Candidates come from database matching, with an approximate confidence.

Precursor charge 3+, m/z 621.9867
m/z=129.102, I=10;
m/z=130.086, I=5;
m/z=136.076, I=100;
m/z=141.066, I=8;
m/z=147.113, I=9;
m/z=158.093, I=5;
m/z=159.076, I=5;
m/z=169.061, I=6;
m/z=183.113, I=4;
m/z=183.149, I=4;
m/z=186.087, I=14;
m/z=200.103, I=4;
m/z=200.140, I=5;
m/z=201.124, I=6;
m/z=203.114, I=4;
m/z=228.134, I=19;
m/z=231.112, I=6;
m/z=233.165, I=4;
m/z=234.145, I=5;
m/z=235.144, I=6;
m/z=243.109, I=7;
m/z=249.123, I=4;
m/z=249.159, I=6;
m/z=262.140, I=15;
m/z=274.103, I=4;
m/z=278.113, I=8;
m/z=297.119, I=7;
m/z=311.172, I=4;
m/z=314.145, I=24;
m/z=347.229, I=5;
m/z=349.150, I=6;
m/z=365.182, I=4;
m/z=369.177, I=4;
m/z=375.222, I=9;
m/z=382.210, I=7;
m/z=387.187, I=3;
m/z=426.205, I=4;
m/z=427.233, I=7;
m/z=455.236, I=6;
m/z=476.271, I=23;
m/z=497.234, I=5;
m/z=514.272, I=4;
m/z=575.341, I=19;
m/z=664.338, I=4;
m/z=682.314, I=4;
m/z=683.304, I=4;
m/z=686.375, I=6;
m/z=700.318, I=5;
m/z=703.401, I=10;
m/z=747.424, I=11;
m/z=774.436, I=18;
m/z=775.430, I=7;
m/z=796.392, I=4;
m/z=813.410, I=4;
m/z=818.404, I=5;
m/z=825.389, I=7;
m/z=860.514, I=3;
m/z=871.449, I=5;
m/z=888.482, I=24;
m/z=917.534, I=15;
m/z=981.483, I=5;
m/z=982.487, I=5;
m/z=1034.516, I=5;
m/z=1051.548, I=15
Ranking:
- ANQLSN(+0.98)ALYNAQVTLDK	80%
Neutral mass: 1862.938 Da
Annotation: 147.113 y1, 262.140 y2, 375.222 y3, 476.271 y4, 575.341 y5, 703.401 y6, 774.436 y7, 888.482 y8, 1051.548 y9, 186.087 b2, 314.145 b3, 427.233 b4, 700.318 b7, 813.410 b8, 129.102 y1-H2O, 130.086 y1-NH3, 686.375 y6-NH3, 871.449 y8-NH3, 1034.516 y9-NH3, 169.061 b2-NH3, 297.119 b3-NH3, 497.234 b5-NH3, 682.314 b7-H2O, 683.304 b7-NH3, 796.392 b8-NH3, 158.093 a2, 183.113 int LS-H2O, 200.103 int AQ, 200.140 int QV-CO, 201.124 int LS, 228.134 int QV, 243.109 int NQ, 274.103 int SN(+0.98)A, 278.113 int YN, 349.150 int YNA, 387.187 int LSN(+0.98)A, 136.076 imm. Y

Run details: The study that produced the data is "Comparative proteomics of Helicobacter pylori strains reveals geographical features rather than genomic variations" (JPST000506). Recorded for this sample: organism: Helicobacter pylori. The peptides result from digestion with trypsin.